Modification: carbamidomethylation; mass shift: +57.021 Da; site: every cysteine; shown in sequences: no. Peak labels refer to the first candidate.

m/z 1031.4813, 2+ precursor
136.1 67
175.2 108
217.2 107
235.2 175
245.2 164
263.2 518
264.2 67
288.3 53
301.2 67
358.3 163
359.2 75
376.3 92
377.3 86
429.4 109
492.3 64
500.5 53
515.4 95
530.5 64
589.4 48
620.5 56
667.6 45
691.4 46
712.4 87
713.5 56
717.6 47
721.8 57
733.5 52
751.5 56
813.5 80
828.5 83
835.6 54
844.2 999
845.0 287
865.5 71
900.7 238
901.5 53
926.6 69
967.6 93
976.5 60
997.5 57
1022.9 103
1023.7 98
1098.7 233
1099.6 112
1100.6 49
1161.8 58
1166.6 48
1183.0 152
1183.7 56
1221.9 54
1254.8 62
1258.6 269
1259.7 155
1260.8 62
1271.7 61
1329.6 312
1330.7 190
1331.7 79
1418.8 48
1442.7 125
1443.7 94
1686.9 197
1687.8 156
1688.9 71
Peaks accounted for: [(175.2, "y1 +R"), (492.3, "y4 +DSD"), (712.4, "y6 +GY"), (813.5, "y7 +T"), (926.6, "y8 +L"), (1098.7, "y10 +GD"), (1258.6, "y11 +C"), (1329.6, "y12 +A"), (1442.7, "y13 +L"), (1686.9, "y15 +PF"), (844.2, "y15(2+)"), (900.7, "y16(2+) +I"), (263.2, "b2 +VY"), (376.3, "b3 +I"), (620.5, "b5 +PF"), (733.5, "b6 +L"), (245.2, "b2-18"), (358.3, "b3-18"), (235.2, "a2"), (136.1, "Y immonium"), (1099.6, "y10 isotope"), (1259.7, "y11 isotope"), (1330.7, "y12 isotope"), (1443.7, "y13 isotope"), (1687.8, "y15 isotope")]
First choice: VYIPFLACGDLTGYDSDR (prob. 99%)
Modified residues: only the fixed ones
Molecular formula: C92H136N22O30S
Calculated monoisotopic mass: 2060.9513 Da
Error: -1.6 ppm
Share of listed intensity explained: 62%
Bond coverage: 11 of 17
Order not shown by the fragments: V1-Y2, P4-F5, G9-D10, G13-Y14, D15-D17

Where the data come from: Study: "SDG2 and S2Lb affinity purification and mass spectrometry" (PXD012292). The biological source of the sample is Arabidopsis thaliana. Recorded for this sample: material: seedlings; time: 10 days old. Cleavage enzyme: trypsin. Tandem mass spectra were obtained on Orbitrap Fusion. Fragment m/z values are accurate only to about 0.5.